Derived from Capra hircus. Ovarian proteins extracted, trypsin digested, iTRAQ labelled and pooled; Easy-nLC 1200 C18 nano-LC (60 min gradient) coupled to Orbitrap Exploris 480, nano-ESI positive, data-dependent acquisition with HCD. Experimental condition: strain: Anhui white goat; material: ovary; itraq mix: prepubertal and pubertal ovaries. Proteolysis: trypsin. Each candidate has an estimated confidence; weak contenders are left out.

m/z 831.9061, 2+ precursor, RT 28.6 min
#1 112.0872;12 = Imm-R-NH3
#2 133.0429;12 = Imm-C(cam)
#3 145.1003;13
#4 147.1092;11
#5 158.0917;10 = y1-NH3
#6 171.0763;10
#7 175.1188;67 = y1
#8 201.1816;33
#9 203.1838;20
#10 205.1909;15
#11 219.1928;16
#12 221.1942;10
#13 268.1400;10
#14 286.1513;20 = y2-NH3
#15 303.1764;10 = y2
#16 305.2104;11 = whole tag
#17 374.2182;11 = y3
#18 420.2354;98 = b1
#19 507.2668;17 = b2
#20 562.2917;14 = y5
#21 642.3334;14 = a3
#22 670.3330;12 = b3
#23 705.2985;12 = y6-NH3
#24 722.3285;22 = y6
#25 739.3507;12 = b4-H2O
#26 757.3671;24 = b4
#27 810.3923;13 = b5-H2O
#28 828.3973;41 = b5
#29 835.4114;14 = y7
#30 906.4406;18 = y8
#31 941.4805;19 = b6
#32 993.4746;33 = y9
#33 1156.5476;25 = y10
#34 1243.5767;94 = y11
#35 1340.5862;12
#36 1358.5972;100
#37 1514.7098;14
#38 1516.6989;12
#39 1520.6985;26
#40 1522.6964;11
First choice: [+304.2054]-DSYSAIC[+57.0215]STAQR
Confidence: near certain, 99%
Molecular formula: C61[13C]7H111N20[15N]O25S
Calculated mass: 1661.7986 Da
Precursor error: -0.6 ppm
Intensity explained: 67%
Bond coverage: 10 of 11
Source protein: Nesprin-1 (SYNE1, A0A452EW00)
Position in protein: 4006-4017
Measured neutral mass: 1661.798 Da
Stretches of unproven order: S8-T9